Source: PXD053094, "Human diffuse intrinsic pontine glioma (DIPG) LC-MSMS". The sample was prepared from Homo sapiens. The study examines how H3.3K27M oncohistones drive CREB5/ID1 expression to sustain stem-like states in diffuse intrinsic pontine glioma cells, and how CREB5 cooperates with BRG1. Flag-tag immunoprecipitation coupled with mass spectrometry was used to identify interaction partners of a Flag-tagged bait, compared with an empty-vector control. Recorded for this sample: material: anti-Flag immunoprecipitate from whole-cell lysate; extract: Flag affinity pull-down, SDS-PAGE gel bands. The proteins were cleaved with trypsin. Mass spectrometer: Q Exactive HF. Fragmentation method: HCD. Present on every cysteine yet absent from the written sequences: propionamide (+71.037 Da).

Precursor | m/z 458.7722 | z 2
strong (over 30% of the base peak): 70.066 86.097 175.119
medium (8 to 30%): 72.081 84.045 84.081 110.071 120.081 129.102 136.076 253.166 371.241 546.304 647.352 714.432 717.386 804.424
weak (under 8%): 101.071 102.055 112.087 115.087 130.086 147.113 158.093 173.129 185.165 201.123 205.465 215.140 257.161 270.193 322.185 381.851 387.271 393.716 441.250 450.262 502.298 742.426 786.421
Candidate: LRFEPVR [good, 90%]
Molecular formula: C42H69N13O10
Calculated monoisotopic mass: 915.5290 Da
Intensity explained: 70%
From protein: Delta(24)-sterol reductase (DHCR24, Q15392)
Protein positions: 240-246
Taxon: Homo sapiens
Fragment assignments:
86.097	immonium L/I
175.119	y1
70.066	immonium P
72.081	immonium V
546.304	b4
647.352	y5
371.241	y3
714.432	a6
253.166	b2-NH3
120.081	immonium F
84.045	immonium E-H2O
158.093	y1-NH3
742.426	b6
102.055	immonium E
786.421	y6-NH3
450.262	p-NH3++
112.087	immonium R-NH3
322.185	b5++
393.716	y6-NH3++
270.193	b2
257.161	y2-NH3